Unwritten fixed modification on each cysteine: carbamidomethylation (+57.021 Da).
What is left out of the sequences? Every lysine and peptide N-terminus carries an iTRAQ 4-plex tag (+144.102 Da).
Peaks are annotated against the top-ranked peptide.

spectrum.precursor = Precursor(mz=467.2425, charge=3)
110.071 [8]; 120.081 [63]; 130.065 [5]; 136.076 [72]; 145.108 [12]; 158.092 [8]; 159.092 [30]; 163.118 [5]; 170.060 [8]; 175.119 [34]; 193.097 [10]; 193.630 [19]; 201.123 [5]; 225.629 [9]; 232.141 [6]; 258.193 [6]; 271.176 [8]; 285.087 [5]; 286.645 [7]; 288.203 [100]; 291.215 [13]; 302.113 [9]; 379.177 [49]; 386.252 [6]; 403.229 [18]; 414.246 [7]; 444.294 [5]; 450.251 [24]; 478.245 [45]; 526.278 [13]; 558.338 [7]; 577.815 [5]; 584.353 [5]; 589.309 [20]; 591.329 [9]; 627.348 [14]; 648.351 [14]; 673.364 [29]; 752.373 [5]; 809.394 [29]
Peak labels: 175.12 [y1+], 288.20 [y2+], 403.23 [y3+], 589.31 [y4+], 752.37 [y5+], 809.39 [y6+], 232.14 [b1+], 379.18 [b2+], 478.25 [b3+], 591.33 [b4+], 648.35 [b5+], 158.09 [y1-NH3+], 271.18 [y2-NH3+], 286.65 [y4-NH3++], 414.25 [b3-CH4SO+], 584.35 [b5-CH4SO+], 450.25 [a3+], 302.11 [internal WD], 136.08 [imm(Y)], 159.09 [imm(W)], 145.11 [tag ion]
Peptide: SM[Oxidation]VLGYWDIR, 99%
PTMs: oxidation on M2 | Explained intensity: 68% | Backbone bonds with an ion: 9 of 9 | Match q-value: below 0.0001 | From protein: Glutathione S-transferase Mu 5 (Gstm5, P48774) | Location: 5-14 | Taxon: Mus musculus | Neutral mass: 1398.706 Da | Residues the ladder does not order: none

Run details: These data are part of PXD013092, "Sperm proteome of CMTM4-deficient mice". Organism(s): Mus musculus. Sample conditions: material: sperm; itraq mix: Cmtm4 knockout and wild type. Proteolysis: trypsin. MS instrument: Q Exactive.